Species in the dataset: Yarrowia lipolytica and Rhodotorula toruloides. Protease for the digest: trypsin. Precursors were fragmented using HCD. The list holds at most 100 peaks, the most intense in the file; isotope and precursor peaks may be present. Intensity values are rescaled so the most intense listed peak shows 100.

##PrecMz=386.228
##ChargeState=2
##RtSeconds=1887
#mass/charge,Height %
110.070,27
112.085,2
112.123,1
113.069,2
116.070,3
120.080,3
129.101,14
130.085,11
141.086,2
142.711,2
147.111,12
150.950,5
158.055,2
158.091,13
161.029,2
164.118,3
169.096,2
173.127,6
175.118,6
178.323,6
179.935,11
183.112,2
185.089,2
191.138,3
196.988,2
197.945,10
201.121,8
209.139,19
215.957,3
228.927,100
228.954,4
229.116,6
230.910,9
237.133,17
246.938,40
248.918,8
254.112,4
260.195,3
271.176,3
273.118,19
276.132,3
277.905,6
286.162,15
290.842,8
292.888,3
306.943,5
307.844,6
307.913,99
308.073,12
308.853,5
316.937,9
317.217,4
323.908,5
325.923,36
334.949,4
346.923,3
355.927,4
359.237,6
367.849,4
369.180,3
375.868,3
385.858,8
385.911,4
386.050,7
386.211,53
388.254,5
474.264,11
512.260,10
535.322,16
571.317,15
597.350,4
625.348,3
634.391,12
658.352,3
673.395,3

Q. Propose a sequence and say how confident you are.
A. HVFAGLK
Posterior probability: 0.99

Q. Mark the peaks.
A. 110.07 -> imm. H | 209.14 -> a2 | 237.13 -> b2 | 535.32 -> y5 | 129.10 -> y1-H2O | 634.39 -> y6 | 147.11 -> y1 | 130.09 -> y1-NH3 | 512.26 -> b5 | 388.25 -> y4 | 317.22 -> y3 | 597.35 -> a6 | 625.35 -> b6 | 120.08 -> imm. F | 260.20 -> y2

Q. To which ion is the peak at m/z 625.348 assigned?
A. The peak at m/z 625.348 is the ion b6, which here means the first 6 residues (HVFAGL), charge 1+.